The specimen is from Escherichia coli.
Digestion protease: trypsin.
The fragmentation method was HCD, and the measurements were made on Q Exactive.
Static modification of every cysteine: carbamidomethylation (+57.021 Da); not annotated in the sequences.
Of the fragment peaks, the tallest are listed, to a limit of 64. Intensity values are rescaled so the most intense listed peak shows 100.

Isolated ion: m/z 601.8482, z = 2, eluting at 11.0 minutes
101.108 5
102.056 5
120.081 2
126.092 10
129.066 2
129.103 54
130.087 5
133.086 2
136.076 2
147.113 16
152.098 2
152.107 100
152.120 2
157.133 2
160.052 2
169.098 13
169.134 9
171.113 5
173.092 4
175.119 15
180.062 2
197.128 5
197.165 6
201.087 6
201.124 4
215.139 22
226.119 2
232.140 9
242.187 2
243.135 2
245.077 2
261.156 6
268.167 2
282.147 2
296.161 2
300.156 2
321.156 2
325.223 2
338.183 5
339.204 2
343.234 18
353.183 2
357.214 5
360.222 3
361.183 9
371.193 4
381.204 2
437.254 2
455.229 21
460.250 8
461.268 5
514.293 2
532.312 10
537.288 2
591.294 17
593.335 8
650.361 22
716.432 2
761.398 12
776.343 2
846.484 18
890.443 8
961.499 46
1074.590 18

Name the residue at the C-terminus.
Residue: arginine (R).

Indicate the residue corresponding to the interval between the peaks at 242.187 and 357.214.
That is a gap of 115.027, so it matches aspartate (D) (residue mass 115.027).

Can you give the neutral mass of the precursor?
In daltons, 1201.682, from (m/z − 1.00728) × 2.

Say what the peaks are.
| m/z | ion |
|---|---|
| 101.11 | a1 |
| 136.08 | immonium Y |
| 175.12 | y1 |
| 242.19 | b2 |
| 321.16 | y2-17 |
| 338.18 | y2 |
| 339.20 | b3-18 |
| 357.21 | b3 |
| 437.25 | y3 |
| 593.34 | y5 |
| 650.36 | y6 |
| 846.48 | y7 |
| 1074.59 | y9 |

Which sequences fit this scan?
#1 KLDK[+68.0262]GGVVYR (almost certain)

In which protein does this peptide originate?
Uncharacterized protein YncE (yncE, Q8X9X2), residues 64 to 73.

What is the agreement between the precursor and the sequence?
A theoretical m/z of 601.8482 puts the error at -0.1 ppm.

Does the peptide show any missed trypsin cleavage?
1 left uncut: after K1.